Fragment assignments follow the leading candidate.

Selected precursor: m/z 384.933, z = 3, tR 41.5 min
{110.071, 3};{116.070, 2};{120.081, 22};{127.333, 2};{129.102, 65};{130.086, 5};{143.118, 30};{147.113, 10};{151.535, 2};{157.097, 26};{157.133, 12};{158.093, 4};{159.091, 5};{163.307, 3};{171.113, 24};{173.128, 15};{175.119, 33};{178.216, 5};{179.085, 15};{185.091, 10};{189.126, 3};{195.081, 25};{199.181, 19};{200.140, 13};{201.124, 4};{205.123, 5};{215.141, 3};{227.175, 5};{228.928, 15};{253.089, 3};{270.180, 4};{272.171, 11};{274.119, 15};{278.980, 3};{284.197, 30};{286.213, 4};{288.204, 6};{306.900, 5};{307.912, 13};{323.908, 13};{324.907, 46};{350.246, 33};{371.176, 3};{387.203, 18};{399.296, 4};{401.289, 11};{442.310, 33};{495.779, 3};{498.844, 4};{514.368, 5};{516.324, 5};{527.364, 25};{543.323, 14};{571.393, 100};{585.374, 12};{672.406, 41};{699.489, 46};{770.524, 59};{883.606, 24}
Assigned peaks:
- y1, 175.119
- y2, 288.204
- y3, 401.289
- y4, 514.368
- y5, 571.393
- y6, 699.489
- y6++, 350.246
- y7, 770.524
- y8, 883.606
- y8++, 442.310
- y9++, 498.844
- y10++, 527.364
- b2, 157.097
- b3, 270.180
- y1-NH3, 158.093
- a2, 129.102
- int GI-CO, 143.118
- int GI, 171.113
- int IL-CO, 199.181
- int AK, 200.140
- int IL, 227.175
- int GIL, 284.197
Top candidate: VGILAKGLLLR
Confidence in the match: 99%
Mods: none
Elemental formula: C54H101N15O12
Bonds covered: 10 of 10

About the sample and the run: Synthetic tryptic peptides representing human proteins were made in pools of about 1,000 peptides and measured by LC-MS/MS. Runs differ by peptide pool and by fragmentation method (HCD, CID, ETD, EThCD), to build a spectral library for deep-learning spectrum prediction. Fragmentation by HCD; spectra measured on Orbitrap Fusion ETD. These are synthetic peptides, not a digest.